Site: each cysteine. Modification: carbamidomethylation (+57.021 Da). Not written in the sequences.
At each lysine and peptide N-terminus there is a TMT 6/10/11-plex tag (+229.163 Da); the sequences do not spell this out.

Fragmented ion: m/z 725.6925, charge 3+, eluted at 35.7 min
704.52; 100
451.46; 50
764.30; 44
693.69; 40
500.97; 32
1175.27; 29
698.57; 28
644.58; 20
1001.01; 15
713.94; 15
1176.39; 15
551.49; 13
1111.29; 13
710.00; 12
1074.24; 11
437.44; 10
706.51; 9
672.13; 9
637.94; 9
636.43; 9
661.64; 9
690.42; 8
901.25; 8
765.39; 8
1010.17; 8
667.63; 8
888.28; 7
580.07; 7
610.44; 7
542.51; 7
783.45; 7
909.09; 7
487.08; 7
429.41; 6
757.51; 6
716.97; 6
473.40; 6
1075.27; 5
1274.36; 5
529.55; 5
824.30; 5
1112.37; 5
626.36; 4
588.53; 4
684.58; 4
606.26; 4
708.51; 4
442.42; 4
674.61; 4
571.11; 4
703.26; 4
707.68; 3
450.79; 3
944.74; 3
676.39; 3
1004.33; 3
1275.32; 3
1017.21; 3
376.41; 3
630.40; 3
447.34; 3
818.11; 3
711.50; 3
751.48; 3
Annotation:
451.46 → b6^2
500.97 → b7^2
551.49 → b8^2
636.43 → b4
637.94 → y12^2
644.58 → b10^2
706.51 → y13^2
710.00 → b11^2
764.30 → b5
765.39 → b5 13C
783.45 → b12^2
888.28 → y8
1001.01 → b17^2
1017.21 → y9
1074.24 → y10
1075.27 → y10 13C
1175.27 → y11
1176.39 → y11 13C
1274.36 → y12
1275.32 → y12 13C
Sequence: SGVYQHVTGEMM[Oxidation]GGHAIR
Est. probability: 0.95
Close rivals: none found
Mods: oxidation on M12; Formula: C89[13C]4H148N27[15N]O28S2; Backbone bonds with an ion: 10 of 17; Protein match: Cathepsin B (CTSB, P07858); Protein positions: 264-281; Protein's organism: Homo sapiens; Order not shown by the fragments: S1-Y4, G13-I17

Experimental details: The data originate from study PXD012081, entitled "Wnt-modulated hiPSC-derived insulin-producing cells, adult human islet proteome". Sample origin: Homo sapiens. Experimental condition: run type: fraction series; material: hiPSC-derived pancreatic endocrine cells and adult pancreatic islets (mixed in TMT pool); extract: basic pH reversed-phase peptide fraction. Proteolysis: trypsin. Spectra were acquired by CID fragmentation; the instrument was Orbitrap Fusion. Fragments were measured at unit resolution, so match them within 0.5 m/z.